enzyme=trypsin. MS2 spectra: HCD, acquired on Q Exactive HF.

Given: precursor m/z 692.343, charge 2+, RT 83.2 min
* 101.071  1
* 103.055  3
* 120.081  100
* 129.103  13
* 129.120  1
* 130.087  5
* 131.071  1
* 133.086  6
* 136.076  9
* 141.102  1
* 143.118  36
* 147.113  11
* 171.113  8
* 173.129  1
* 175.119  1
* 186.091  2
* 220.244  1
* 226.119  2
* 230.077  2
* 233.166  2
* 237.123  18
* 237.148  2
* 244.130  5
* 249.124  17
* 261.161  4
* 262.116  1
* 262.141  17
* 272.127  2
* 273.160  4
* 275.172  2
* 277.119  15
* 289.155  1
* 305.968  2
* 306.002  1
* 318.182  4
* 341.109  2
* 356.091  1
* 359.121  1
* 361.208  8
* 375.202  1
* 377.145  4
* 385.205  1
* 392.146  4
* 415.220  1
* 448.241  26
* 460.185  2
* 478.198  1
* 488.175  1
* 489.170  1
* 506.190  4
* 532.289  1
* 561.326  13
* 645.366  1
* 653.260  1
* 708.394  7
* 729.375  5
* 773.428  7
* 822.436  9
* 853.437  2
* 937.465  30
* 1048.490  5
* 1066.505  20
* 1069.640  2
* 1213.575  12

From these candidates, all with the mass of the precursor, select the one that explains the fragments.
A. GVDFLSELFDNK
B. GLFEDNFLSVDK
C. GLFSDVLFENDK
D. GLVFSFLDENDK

The answer is B.

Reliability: 0.99
Labelled peaks: imm. F at 120.081 | y1-H2O at 129.103 | y1-NH3 at 130.087 | a2 at 143.118 | y1 at 147.113 | b2 at 171.113 | int(DN) at 230.077 | int(LF-CO) at 233.166 | y2-H2O at 244.130 | int(FE-CO) at 249.124 | int(LF) at 261.161 | y2 at 262.141 | int(FE) at 277.119 | b3 at 318.182 | int(EDN-H2O) at 341.109 | int(EDN) at 359.121 | y3 at 361.208 | int(NFL) at 375.202 | int(DNF) at 377.145 | int(FED) at 392.146 | int(LSVD) at 415.220 | y4 at 448.241 | int(FEDN) at 506.190 | y5 at 561.326 | y6 at 708.394 | y7 at 822.436 | y8 at 937.465 | y9-H2O at 1048.490 | y9 at 1066.505 | y10 at 1213.575